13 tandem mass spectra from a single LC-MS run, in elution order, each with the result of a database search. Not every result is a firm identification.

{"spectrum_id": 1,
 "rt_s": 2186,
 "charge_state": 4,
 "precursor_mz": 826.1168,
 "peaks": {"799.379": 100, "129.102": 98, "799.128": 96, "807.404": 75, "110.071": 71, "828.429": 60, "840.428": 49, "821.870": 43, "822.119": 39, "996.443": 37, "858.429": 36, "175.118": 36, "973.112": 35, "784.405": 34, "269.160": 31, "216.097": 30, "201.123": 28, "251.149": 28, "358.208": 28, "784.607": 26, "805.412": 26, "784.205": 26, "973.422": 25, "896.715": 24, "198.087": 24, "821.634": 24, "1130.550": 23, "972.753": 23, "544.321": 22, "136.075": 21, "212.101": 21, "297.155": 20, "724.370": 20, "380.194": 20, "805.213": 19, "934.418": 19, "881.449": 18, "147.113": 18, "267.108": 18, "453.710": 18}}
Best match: not identified

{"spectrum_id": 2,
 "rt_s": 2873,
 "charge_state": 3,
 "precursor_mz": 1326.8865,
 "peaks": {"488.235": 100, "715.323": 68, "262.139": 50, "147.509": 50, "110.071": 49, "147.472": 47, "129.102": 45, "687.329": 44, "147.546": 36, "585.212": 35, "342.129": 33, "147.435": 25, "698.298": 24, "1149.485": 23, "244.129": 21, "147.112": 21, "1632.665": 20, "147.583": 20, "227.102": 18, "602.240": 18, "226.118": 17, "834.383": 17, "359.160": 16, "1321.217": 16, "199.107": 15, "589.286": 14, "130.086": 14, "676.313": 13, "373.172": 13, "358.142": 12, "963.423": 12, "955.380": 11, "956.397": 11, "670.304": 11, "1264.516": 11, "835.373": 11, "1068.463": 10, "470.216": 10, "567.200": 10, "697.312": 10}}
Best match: KDDENIPMETEETHLEETTESQQN[+0.9840]GEEGTSTPEDK (prob. 90%)
Precursor error: -5.7 ppm | Organism: Homo sapiens
Annotated peaks: 110.071 = Imm-H; 129.102 = y1-H2O; 130.086 = y1-NH3; 147.112 = y1; 199.107 = internal-TP; 226.118 = b2-H2O; 227.102 = b2-NH3; 244.129 = b2; 262.139 = y2; 342.129 = b3-NH3; 358.142 = internal-PME; 373.172 = y3-H2O; 488.235 = y4; 585.212 = b5-NH3; 589.286 = y5; 602.240 = b5; 676.313 = y6; 687.329 = a6; 697.312 = b6-H2O; 698.298 = b6-NH3; 715.323 = b6; 834.383 = y8; 963.423 = y9; 1149.485 = y11; 1264.516 = y12; 1321.217 = precursor-NH3^3; 1632.665 = y29^2

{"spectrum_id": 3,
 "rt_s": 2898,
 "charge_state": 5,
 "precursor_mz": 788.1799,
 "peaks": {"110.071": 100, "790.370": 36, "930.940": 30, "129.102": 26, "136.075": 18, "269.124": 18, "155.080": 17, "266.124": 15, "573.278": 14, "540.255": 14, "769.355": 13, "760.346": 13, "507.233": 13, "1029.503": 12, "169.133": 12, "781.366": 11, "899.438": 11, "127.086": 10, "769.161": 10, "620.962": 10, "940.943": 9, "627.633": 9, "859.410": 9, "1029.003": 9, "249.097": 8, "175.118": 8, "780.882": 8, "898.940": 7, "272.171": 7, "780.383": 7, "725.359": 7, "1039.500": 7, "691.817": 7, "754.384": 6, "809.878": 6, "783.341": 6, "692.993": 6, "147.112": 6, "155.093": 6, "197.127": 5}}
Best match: HQGTVTEDKNNASHVVYPVPGNLEEEEW[+31.9898]VRPVM[+15.9949]K (prob. 30%)
Annotated peaks: 110.071 = Imm-H; 127.086 = internal-PG-CO; 129.102 = y1-H2O; 136.075 = Imm-Y; 147.112 = y1; 155.080 = internal-PG; 169.133 = internal-PV-CO; 197.127 = internal-PV; 249.097 = b2-NH3; 266.124 = b2; 269.124 = internal-PGN; 507.233 = b14^3; 540.255 = b15^3; 573.278 = b16^3; 620.962 = y15^3; 627.633 = b17^3; 691.817 = b13^2; 725.359 = b20^3; 760.346 = b14^2; 809.878 = b15^2; 859.410 = b16^2; 898.940 = y15-CH4SO^2; 899.438 = y15-CH4SO^2 iso1; 930.940 = y15^2; 940.943 = b17^2; 1029.003 = y17^2; 1029.503 = y17^2 iso1

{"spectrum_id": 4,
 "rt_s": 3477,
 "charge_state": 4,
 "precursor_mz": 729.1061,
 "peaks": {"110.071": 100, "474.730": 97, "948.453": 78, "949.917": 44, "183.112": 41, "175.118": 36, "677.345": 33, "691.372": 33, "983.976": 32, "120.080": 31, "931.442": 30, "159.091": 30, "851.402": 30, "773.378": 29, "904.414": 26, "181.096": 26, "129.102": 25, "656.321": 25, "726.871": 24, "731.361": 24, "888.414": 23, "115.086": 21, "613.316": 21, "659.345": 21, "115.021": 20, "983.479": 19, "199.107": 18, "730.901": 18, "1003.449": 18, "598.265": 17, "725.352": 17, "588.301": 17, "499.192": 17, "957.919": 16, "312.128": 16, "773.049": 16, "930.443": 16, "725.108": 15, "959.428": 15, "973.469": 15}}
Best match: NSQWVPTLPNSSHHLD[-18.0106]AVPC[+57.0215]STTINR (prob. 10%); else NSQWVPT[-18.0106]LPNSSHHLDAVPC[+57.0215]STTINR (prob. 10%); else NSQWVPTLPNS[-18.0106]SHHLDAVPC[+57.0215]STTINR (prob. 10%); else NSQWVPTLPNSS[-18.0106]HHLDAVPC[+57.0215]STTINR (prob. 10%)
Too few site-determining ions to place the modification firmly.
Annotated peaks (top candidate): 110.071 = Imm-H; 159.091 = Imm-W; 175.118 = y1; 181.096 = internal-PT-H2O; 199.107 = internal-PT; 312.128 = b3-H2O; 474.730 = y8^2; 499.192 = b4-NH3; 598.265 = b5-NH3; 656.321 = y12-NH3^2; 691.372 = y6; 851.402 = y7; 930.443 = y8-H2O; 948.453 = y8; 983.479 = b18^2; 983.976 = b18^2 iso1

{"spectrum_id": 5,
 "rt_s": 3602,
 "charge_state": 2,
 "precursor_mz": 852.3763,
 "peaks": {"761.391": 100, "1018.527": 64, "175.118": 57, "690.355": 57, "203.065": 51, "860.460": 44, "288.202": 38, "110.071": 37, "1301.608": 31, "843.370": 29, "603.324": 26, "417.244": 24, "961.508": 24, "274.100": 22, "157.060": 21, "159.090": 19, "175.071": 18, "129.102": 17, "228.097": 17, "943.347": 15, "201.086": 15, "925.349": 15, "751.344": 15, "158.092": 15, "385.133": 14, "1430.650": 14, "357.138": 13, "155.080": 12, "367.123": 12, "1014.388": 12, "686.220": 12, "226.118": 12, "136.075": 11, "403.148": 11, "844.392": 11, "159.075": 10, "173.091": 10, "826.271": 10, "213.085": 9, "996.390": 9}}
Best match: SDAED[-18.0106]GEGTVASWELR (prob. 60%); else SDAEDGE[-18.0106]GTVASWELR (prob. 25%)
Too few site-determining ions to place the modification firmly.
Organism: Homo sapiens
Annotated peaks (top candidate): 158.092 = y1-NH3; 159.075 = internal-GT; 159.090 = Imm-W; 173.091 = internal-AE-CO; 175.071 = a2; 175.118 = y1; 201.086 = internal-AE; 203.065 = b2; 274.100 = b3; 288.202 = y2; 385.133 = b4-H2O; 403.148 = b4; 417.244 = y3; 603.324 = y4; 686.220 = b7; 690.355 = y5; 751.344 = y14^2; 761.391 = y6; 843.370 = precursor-H2O^2; 860.460 = y7; 925.349 = b10-H2O; 961.508 = y8; 996.390 = b11-H2O; 1018.527 = y9; 1301.608 = y12; 1430.650 = y13

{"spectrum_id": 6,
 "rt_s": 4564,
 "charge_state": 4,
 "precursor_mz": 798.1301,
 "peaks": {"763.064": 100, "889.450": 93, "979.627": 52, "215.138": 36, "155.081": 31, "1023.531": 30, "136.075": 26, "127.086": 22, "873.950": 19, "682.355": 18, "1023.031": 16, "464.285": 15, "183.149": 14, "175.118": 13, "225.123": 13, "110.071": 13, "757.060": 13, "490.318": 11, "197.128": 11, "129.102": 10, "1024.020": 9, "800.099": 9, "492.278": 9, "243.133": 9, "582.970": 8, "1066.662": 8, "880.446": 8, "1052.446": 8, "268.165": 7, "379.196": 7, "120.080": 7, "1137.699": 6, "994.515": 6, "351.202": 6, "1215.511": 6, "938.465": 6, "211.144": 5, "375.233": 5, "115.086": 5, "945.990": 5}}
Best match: SMYHVGDYVYVEPAEANLQPHIVC[+57.0215]IER (prob. 60%)
Annotated peaks: 110.071 = Imm-H; 136.075 = Imm-Y; 175.118 = y1; 582.970 = y15^3; 873.950 = y15^2; 938.465 = y16^2; 1023.531 = y8; 1052.446 = b9; 1215.511 = b10

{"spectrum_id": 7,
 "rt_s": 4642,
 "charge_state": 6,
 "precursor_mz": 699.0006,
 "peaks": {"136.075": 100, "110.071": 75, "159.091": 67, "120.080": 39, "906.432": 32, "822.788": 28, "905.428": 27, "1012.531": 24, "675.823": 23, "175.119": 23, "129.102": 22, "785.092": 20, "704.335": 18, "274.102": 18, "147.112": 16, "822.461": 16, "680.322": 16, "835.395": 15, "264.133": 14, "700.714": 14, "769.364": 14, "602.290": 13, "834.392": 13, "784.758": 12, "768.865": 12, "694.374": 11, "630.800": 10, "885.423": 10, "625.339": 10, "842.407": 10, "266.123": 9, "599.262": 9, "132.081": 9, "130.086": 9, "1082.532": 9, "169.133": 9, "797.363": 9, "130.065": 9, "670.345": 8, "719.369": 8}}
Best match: NPDLH[+57.0215]EDNVTEQTHHIIIPSYAAWFDYNSVHAIER (prob. 10%); else [+57.0215]-NPDLHEDNVTEQTHHIIIPSYAAWFDYNSVHAIER (prob. 5%); else NPDLHEDNVTEQTH[+57.0215]HIIIPSYAAWFDYNSVHAIER (prob. 5%); else NPDLHEDNVTEQTHH[+57.0215]IIIPSYAAWFDYNSVHAIER (prob. 5%)
Too few site-determining ions to place the modification firmly.
Annotated peaks (top candidate): 110.071 = Imm-H; 120.080 = Imm-F; 136.075 = Imm-Y; 159.091 = Imm-W; 175.119 = y1; 602.290 = y10^2; 625.339 = y5; 675.823 = y11^2; 768.865 = y12^2; 769.364 = y12^2 iso1; 1082.532 = b18^2

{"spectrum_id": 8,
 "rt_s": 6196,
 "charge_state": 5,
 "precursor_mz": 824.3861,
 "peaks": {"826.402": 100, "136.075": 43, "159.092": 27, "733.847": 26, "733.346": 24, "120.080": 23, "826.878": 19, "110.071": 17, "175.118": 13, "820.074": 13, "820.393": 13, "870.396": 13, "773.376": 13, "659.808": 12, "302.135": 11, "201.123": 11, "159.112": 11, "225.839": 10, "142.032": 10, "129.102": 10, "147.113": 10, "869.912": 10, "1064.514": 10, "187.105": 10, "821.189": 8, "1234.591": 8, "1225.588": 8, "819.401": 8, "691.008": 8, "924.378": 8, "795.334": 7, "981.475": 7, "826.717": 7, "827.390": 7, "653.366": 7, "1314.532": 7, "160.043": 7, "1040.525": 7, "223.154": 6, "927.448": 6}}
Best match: SVDLGEDN[-17.0265]VTEQTNHIIIPSYASWFDYNC[+57.0215]IHVIER (prob. 15%); else SVDLGEDNVTEQTN[-17.0265]HIIIPSYASWFDYNC[+57.0215]IHVIER (prob. 15%); else SVDLGEDNVTEQ[-17.0265]TNHIIIPSYASWFDYNC[+57.0215]IHVIER (prob. 5%)
Too few site-determining ions to place the modification firmly.
Annotated peaks (top candidate): 110.071 = Imm-H; 120.080 = Imm-F; 136.075 = Imm-Y; 159.092 = Imm-W; 159.112 = a2; 175.118 = y1; 187.105 = b2; 201.123 = internal-VT; 302.135 = b3; 653.366 = y5; 659.808 = y10^2; 733.346 = y11^2; 733.847 = y11^2 iso1; 826.402 = y12^2; 869.912 = y13^2; 981.475 = b18^2; 1040.525 = y8; 1064.514 = b20-H2O^2; 1225.588 = b23-NH3^2; 1234.591 = b32^3

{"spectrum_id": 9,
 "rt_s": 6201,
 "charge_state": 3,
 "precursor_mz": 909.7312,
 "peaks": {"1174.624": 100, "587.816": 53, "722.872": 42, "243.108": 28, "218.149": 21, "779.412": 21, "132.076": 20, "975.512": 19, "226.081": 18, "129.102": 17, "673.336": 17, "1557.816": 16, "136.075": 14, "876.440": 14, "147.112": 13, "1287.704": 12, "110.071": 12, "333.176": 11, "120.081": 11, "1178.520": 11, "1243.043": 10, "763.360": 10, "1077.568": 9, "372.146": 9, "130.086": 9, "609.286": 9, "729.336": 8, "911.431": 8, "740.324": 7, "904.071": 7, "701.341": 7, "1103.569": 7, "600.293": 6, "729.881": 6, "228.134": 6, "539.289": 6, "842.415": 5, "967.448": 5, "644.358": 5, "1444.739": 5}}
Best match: NQEYETLDHLEC[+57.0215]DLNLMFEN[+0.9840]AK (prob. 90%)
Precursor error: -4.5 ppm | Organism: Homo sapiens
Annotated peaks: 110.071 = Imm-H; 120.081 = Imm-F; 129.102 = y1-H2O; 130.086 = y1-NH3; 136.075 = Imm-Y; 147.112 = y1; 218.149 = y2; 226.081 = b2-NH3; 243.108 = b2; 333.176 = y3; 372.146 = b3; 609.286 = y5; 740.324 = y6; 967.448 = y8; 1178.520 = y19^2; 1243.043 = y20^2

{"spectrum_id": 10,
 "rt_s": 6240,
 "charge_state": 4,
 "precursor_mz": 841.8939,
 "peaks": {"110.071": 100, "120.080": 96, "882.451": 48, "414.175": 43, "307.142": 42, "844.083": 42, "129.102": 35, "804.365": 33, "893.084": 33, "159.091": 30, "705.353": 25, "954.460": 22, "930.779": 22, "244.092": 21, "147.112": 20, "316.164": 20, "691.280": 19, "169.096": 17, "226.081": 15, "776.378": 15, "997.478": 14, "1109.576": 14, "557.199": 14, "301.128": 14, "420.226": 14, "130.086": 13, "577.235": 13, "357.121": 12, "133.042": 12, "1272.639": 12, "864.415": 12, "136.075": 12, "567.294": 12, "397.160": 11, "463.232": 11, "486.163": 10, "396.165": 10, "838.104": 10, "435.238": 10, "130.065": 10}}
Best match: ENMEAISPLKN[-17.0265]GMVEDWDSFQAILDHTYK (prob. 25%); else ENMEAISPLKNGMVEDWDSFQ[-17.0265]AILDHTYK (prob. 10%)
Too few site-determining ions to place the modification firmly.
Annotated peaks (top candidate): 110.071 = Imm-H; 120.080 = Imm-F; 129.102 = y1-H2O; 130.086 = y1-NH3; 136.075 = Imm-Y; 147.112 = y1; 159.091 = Imm-W; 226.081 = b2-H2O; 244.092 = b2; 357.121 = b3-H2O; 414.175 = internal-KN[-17.0265]GM; 486.163 = b4-H2O; 557.199 = b5-H2O; 776.378 = y6; 893.084 = y23^3; 930.779 = y24^3; 954.460 = y25^3; 997.478 = y26^3

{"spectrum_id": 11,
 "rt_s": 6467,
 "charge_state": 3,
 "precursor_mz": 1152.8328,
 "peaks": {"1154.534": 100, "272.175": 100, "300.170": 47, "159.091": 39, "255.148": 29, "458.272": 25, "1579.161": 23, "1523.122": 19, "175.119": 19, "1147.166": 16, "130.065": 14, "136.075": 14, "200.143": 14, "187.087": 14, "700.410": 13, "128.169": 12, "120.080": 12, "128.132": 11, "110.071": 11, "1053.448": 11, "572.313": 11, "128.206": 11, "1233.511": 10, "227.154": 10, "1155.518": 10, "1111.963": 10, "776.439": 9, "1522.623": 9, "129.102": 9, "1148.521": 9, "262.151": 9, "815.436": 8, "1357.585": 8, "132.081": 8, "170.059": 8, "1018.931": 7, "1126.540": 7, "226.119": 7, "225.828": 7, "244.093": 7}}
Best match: not identified

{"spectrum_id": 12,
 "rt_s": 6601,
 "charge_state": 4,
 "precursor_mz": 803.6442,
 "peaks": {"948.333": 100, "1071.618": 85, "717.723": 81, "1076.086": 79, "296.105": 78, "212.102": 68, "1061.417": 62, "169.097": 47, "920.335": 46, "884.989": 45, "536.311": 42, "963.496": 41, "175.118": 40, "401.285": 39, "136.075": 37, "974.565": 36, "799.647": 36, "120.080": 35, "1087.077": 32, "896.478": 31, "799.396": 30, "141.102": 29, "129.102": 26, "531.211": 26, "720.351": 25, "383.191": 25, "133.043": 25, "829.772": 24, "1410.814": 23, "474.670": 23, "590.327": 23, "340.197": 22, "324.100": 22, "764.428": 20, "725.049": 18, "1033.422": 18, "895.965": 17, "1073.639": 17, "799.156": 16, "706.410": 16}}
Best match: C[+57.0215]YSDSLAEIPAVDPNFPNKPPLTFDIIR plus a sodium ion in place of a proton (+21.982 Da), site not determined (prob. 40%)
Annotated peaks: 120.080 = Imm-F; 133.043 = a1; 136.075 = Imm-Y; 141.102 = internal-PA-CO; 169.097 = internal-PA; 175.118 = y1; 212.102 = internal-PN; 296.105 = a2; 324.100 = b2; 340.197 = internal-PNK; 383.191 = internal-PAVD; 401.285 = y3; 536.311 = y9^2; 590.327 = y15^3; 717.723 = y19^3; 764.428 = y6; 799.396 = precursor-NH3^4; 799.647 = precursor-NH3^4 iso1; 884.989 = y15^2; 920.335 = a8; 948.333 = b8; 963.496 = y26^3; 974.565 = y8; 1033.422 = a9; 1061.417 = b9; 1071.618 = y9; 1076.086 = y19^2; 1410.814 = y12

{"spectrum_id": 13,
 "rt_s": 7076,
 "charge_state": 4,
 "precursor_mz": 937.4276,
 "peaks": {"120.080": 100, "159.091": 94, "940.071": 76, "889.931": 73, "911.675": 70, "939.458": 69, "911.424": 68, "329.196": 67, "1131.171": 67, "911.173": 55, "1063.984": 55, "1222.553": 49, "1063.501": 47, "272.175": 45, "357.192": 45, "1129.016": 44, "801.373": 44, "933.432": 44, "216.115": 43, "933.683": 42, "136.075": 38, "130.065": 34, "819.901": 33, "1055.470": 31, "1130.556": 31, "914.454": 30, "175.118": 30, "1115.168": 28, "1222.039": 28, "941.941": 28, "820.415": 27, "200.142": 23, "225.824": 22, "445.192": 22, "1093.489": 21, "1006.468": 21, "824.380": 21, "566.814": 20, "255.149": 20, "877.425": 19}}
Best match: [+57.0215]-WILDTDIFNEWMNEEDYEVDENRKPVSFR (prob. 40%)
Annotated peaks: 120.080 = Imm-F; 136.075 = Imm-Y; 159.091 = Imm-W; 175.118 = y1; 216.115 = a1; 329.196 = a2; 357.192 = b2; 445.192 = internal-LDTD; 566.814 = y9^2; 801.373 = b6; 819.901 = y13^2; 877.425 = y14^2; 914.454 = b7; 933.432 = y15-NH3^2; 941.941 = y15^2; 1006.468 = y16^2; 1063.501 = y17^2; 1129.016 = y18^2; 1222.039 = y19^2

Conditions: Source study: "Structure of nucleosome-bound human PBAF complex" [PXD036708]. The biological source of the sample is Homo sapiens. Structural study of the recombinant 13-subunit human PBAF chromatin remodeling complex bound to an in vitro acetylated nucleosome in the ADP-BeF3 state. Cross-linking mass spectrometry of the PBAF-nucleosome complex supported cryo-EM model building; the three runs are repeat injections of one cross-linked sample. Recorded for this sample: strain: Expi293F; material: purified recombinant PBAF complex bound to acetylated nucleosome; treatment: DSS cross-linking with ADP-BeF3. Proteolysis was carried out with trypsin. Instrument: Q Exactive (fragmentation by HCD).